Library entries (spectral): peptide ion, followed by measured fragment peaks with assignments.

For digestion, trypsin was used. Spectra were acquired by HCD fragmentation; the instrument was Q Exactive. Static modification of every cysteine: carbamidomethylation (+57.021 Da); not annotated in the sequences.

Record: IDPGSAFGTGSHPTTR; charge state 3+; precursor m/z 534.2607
(112.087,3) imm. R-NH3;
(115.087,5);
(120.081,11) imm. F;
(129.066,9);
(129.102,18);
(130.086,4);
(131.081,3);
(136.076,10);
(141.066,3);
(143.117,4);
(145.097,5);
(147.076,3);
(147.113,5);
(148.060,3);
(155.082,6);
(157.133,4);
(158.092,7) y1-NH3;
(159.076,6);
(169.133,6);
(172.071,3);
(173.092,8);
(173.128,5);
(175.119,40) y1;
(177.102,3);
(183.114,5);
(183.149,7);
(186.123,3);
(187.072,5);
(197.128,6);
(199.180,3);
(201.123,11) a2;
(211.144,4);
(212.103,7);
(215.138,4);
(226.118,6);
(229.117,4) b2;
(232.140,5);
(240.098,18);
(242.113,3);
(246.156,4);
(254.150,4);
(255.108,6);
(257.123,3);
(258.109,6);
(260.142,4);
(272.171,9);
(273.119,4);
(288.116,3);
(288.203,6);
(292.200,4);
(300.165,3);
(313.151,4);
(316.150,3);
(317.193,100);
(325.186,3);
(340.725,8);
(353.182,5);
(354.178,7);
(368.154,5);
(379.209,17);
(432.220,8);
(452.217,4) b5-H2O;
(457.225,6) y9 2+;
(458.223,16) y14 3+;
(471.264,3);
(474.268,13) y4;
(476.761,3);
(483.746,5);
(489.241,9);
(515.253,7);
(516.244,15);
(524.773,6);
(530.760,5) y10 2+;
(566.278,4) y11 2+;
(583.394,8);
(595.312,12);
(600.310,14);
(636.990,3);
(638.307,9) y13 2+;
(680.336,3) y6-H2O;
(680.445,28);
(683.291,8);
(686.838,6) y14 2+;
(689.361,5);
(694.379,10);
(713.393,7);
(755.379,3) y7;
(756.357,4);
(778.381,3);
(779.392,4);
(782.398,3);
(791.470,3);
(793.446,7);
(798.318,11);
(808.512,7);
(856.430,4) y8;
(869.426,3);
(911.410,3);
(913.439,6) y9;
(1060.517,4) y10
Estimated probability: 0.99

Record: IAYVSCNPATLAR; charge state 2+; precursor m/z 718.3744
(100.273,2);
(101.072,1);
(109.935,2);
(109.944,5);
(110.055,2);
(110.072,2);
(120.081,4);
(122.508,2);
(127.087,2);
(129.102,4);
(130.086,2);
(133.043,2) imm. C(cam);
(136.066,2);
(136.076,84) imm. Y;
(141.102,1);
(143.118,10);
(147.113,2);
(155.082,3);
(157.134,2) a2;
(171.113,22);
(173.129,3);
(175.119,15) y1;
(183.114,2);
(185.165,9);
(187.108,10) int VS;
(187.144,1) int TL-CO;
(200.104,2);
(200.139,10);
(201.124,4);
(207.112,5) int AY-CO;
(213.160,3);
(215.104,2);
(215.139,2) int TL;
(228.134,7);
(232.140,2);
(235.108,8) int AY;
(240.135,2);
(246.156,9) y2;
(247.145,2);
(248.071,3) int SC;
(249.160,20);
(258.146,3);
(275.080,2) int CN;
(277.155,11);
(288.203,4);
(289.154,14);
(334.176,49) int AYV;
(348.193,3) b3;
(359.156,4);
(359.241,9) y3;
(362.113,2) int SCN;
(364.186,4);
(400.168,2);
(403.199,3);
(417.216,2);
(419.267,6) a4;
(421.210,2) int AYVS;
(435.227,1);
(447.260,4) b4;
(451.731,3) y8 2+;
(460.288,7) y4;
(472.241,5);
(475.198,2);
(486.240,1) y9-H2O 2+;
(495.248,2) y9 2+;
(495.744,1);
(516.283,2) b5-H2O;
(531.326,3) y5;
(534.291,2) b5;
(543.283,3);
(551.789,4);
(624.310,3);
(624.809,4);
(628.377,52) y6;
(633.315,3);
(633.825,3);
(653.328,1);
(660.334,2);
(709.851,3);
(742.420,26) y7;
(789.370,2);
(860.405,3);
(894.440,2);
(896.424,2);
(902.451,40) y8;
(904.445,5);
(909.437,2);
(971.466,4) y9-H2O;
(975.436,4);
(989.482,100) y9;
(1009.461,2);
(1084.557,1);
(1085.543,2);
(1102.567,34);
(1122.509,7);
(1209.539,9);
(1223.555,9);
(1265.631,11);
(1267.623,3);
(1336.666,3)
Estimated probability: 0.99